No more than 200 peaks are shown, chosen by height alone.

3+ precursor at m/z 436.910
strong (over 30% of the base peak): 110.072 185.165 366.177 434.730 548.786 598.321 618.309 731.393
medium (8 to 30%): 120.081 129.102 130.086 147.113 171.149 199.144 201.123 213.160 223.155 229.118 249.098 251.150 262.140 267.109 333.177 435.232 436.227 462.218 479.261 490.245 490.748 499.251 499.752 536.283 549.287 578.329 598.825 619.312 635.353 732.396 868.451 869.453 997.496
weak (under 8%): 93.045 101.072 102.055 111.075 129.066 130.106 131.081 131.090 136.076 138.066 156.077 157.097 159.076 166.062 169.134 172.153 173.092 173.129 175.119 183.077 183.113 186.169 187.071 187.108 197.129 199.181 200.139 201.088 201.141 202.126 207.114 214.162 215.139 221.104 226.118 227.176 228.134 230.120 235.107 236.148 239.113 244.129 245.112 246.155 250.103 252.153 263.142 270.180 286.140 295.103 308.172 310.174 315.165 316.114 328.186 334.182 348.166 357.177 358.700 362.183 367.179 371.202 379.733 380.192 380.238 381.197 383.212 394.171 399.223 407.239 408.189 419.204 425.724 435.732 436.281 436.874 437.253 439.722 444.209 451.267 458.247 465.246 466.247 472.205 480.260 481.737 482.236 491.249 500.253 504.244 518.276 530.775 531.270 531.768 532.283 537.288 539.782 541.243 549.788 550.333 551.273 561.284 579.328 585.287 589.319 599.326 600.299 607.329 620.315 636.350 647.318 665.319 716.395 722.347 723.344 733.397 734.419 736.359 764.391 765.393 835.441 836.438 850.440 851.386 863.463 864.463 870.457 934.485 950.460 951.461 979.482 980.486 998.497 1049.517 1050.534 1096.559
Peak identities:
ion	m/z
y1+ +K	147.113
y2+ +D	262.140
y3+ +A	333.177
y4+ +E	462.218
y5+ +V	561.284
y6+ +G	618.309
y7+ +L	731.393
y8+ +H	868.451
y8++	434.730
y9+ +E	997.496
y9++	499.251
y10+ +V	1096.559
y10++	548.786
y11++ +V	598.321
b2+ +IV	213.160
b5+ +VEH	578.329
y1-H2O+	129.102
y1-NH3+	130.086
y2-H2O+	244.129
y2-NH3+	245.112
y3-H2O+	315.165
y4-H2O+	444.209
y6-H2O+	600.299
y8-H2O+	850.440
y8-H2O++	425.724
y9-H2O+	979.482
y9-H2O++	490.245
y10-H2O++	539.782
y11-H2O++	589.319
a2+	185.165
a5+	550.333
internal GV	157.097
internal AD-CO	159.076
internal VV-CO	171.149
internal EA-CO	173.092
internal EA-H2O	183.077
internal AD	187.071
internal VV	199.144
internal EA	201.088
internal VE-CO	201.123
internal HL-CO	223.155
internal VE	229.118
internal EH-CO	239.113
internal EH-H2O	249.098
internal HL	251.150
internal EH	267.109
internal LGV	270.180
internal GVE	286.140
internal HLG	308.172
internal VVE-H2O	310.174
internal EAD	316.114
internal VVE	328.186
internal VEH-H2O	348.166
internal GVEA	357.177
internal EHL-H2O	362.183
internal VEH	366.177
internal EHL	380.192
internal LGVE	399.223
internal HLGV	407.239
internal VVEH	465.246
internal VEHL	479.261
immonium E	102.055
immonium H	110.072
immonium H 13C	111.075
y1-H2O+ 13C	130.106
y1-NH3+ 13C	131.090
internal VV-CO 13C	172.153
a2+ 13C	186.169
internal VE-CO 13C	202.126
b2+ 13C	214.162
internal VE 13C	230.120
internal EH-H2O 13C	250.103
internal HL 13C	252.153
y2+ 13C	263.142
y3+ 13C	334.182
internal VEH 13C	367.179
internal EHL 13C	381.197
y8++ 13C	435.232
y8++ 13C2	435.732
internal VVEH 13C	466.247
internal VEHL 13C	480.260
y9-H2O++ 13C	490.748
y9-H2O++ 13C2	491.249
y9++ 13C	499.752
y9++ 13C2	500.253
y10++ 13C	549.287
y10++ 13C2	549.788
b5+ 13C	579.328
y11++ 13C	598.825
y11++ 13C2	599.326
y6+ 13C	619.312
y6+ 13C2	620.315
y7+ 13C	732.396
y7+ 13C2	733.397
y8+ 13C	869.453
y8+ 13C2	870.457
y9-H2O+ 13C	980.486
y9+ 13C	998.497
Candidate: IVVEHLGVEADK - high, 99%
Mods: none | Theoretical neutral mass: 1307.7085 Da | Intensity explained: 84% | Backbone bonds with an ion: 11 of 11 | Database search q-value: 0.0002 | Neutral mass: 1307.708 Da | Stretches of unproven order: none

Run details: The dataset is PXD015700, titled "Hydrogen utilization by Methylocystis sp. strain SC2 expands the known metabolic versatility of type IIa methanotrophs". The analysed material came from Methylocystis hydrogenophila. Sample details: strain: SC2; material: cells. Proteins were digested with trypsin. Spectra from Q Exactive.